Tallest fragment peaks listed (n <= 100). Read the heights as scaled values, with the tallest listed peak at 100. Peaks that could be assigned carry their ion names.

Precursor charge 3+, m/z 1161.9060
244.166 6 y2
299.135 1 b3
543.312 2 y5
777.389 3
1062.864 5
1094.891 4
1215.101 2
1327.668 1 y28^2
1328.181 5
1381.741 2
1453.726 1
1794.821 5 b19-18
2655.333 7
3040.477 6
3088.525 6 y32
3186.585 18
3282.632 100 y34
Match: NSPPPSSYPSVENTGGAVAGPHPGGSLLPTDEGLPK
P(correct): 0.60
Precursor neutral mass: 3482.696 Da

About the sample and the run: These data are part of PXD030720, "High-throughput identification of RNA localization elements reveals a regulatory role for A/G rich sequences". The sample was obtained from Mus musculus. Sample conditions: material: RNA pull-down eluate from differentiated neuronal cell lysate; extract: desthiobiotinylated RNA affinity purification. Digestion was done with trypsin. Mass spectrometer: Q Exactive HF. Peaks come from MaxQuant's processed lists, in which most multiply charged fragments are given as 1+.